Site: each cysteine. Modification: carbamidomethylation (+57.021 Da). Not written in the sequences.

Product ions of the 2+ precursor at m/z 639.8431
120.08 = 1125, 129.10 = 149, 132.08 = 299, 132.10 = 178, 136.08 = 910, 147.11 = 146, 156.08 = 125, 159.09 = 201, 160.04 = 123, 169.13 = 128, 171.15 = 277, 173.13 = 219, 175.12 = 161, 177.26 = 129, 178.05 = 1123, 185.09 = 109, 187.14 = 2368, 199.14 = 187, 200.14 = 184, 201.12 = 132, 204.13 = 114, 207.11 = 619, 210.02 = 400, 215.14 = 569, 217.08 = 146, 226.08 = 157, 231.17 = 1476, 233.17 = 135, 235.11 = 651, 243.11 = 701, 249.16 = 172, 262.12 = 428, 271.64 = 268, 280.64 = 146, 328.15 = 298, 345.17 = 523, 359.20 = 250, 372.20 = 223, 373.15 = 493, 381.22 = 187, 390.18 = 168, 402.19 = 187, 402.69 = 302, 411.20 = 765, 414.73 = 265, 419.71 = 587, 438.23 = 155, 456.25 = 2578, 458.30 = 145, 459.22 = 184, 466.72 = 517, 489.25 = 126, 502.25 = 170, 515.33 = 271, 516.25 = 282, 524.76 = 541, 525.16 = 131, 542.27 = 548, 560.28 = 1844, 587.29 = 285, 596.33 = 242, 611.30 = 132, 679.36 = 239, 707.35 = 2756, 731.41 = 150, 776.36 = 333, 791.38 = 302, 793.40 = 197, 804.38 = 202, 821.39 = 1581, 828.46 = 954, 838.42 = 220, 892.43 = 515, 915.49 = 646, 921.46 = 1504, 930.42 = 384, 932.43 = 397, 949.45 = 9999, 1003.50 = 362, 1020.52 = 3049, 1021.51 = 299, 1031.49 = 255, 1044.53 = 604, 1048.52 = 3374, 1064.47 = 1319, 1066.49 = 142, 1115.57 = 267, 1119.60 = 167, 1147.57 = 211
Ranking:
- RTNSTFNQVVL [high, 99%]
Modified residues: none
Elemental formula: C55H91N17O18
Calculated mass: 1277.6728 Da
Share of listed intensity explained: 60%
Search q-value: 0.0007
Source protein: Large ribosomal subunit protein eL18 (Rpl18, P35980)
Location: 38-48
Taxon: Mus musculus
Measured neutral mass: 1277.672 Da
Annotated peaks: 120.08 -> Imm-F; 132.10 -> y(1); 171.15 -> int VV-CO; 199.14 -> int VV; 231.17 -> y(2); 243.11 -> int NQ; 262.12 -> int FN; 271.64 -> b(5)-H2O 2+; 280.64 -> b(5) 2+; 345.17 -> b(6)-H2O 2+; 372.20 -> b(3); 390.18 -> int FNQ; 402.19 -> b(7)-H2O 2+; 402.69 -> b(7)-NH3 2+; 411.20 -> b(7) 2+; 458.30 -> y(4); 459.22 -> b(4); 466.72 -> b(8)-NH3 2+; 489.25 -> int FNQV; 516.25 -> b(9)-NH3 2+; 524.76 -> b(9) 2+; 542.27 -> b(5)-H2O; 560.28 -> b(5); 707.35 -> b(6); 793.40 -> a(7); 821.39 -> b(7); 921.46 -> a(8); 932.43 -> b(8)-NH3; 949.45 -> b(8); 1020.52 -> a(9); 1031.49 -> b(9)-NH3; 1048.52 -> b(9); 1147.57 -> b(10)

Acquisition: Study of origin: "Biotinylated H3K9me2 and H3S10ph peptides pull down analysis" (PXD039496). The specimen is from Mus musculus. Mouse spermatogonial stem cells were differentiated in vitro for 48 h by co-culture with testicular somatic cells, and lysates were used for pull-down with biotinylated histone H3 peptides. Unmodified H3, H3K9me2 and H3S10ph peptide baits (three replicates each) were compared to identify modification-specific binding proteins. Digestion was done with trypsin. Analysis was carried out on Orbitrap Fusion Lumos. Charge deconvolution was applied to those fragments whose charge was readable.